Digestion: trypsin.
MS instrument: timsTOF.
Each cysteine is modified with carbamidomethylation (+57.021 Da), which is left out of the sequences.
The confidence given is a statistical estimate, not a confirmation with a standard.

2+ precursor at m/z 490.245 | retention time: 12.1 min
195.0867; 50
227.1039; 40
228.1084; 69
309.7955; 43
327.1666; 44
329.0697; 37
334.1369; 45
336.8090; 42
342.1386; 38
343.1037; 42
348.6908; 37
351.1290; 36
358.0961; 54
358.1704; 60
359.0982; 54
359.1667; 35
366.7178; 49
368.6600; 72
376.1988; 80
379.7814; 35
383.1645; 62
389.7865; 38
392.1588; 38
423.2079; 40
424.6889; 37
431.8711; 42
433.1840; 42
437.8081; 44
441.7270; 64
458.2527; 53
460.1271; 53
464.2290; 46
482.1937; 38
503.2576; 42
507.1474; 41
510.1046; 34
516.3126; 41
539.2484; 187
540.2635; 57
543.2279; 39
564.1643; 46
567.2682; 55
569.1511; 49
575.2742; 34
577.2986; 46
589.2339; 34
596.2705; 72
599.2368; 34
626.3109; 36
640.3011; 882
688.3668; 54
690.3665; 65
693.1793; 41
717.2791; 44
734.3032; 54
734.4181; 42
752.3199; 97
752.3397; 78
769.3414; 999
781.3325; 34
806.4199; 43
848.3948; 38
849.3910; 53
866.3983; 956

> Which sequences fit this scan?
LPETYSNR (99%)

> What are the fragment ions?
359.1667 [y3-NH3], 376.1988 [y3], 424.6889 [y7-H2O++], 539.2484 [y4], 640.3011 [y5], 752.3199 [y6-NH3], 769.3414 [y6], 848.3948 [y7-H2O], 866.3983 [y7]

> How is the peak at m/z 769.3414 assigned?
The peak at m/z 769.3414 comes from y6, that is, the last 6 residues (ETYSNR), charge 1+.

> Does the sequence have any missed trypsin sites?
Zero.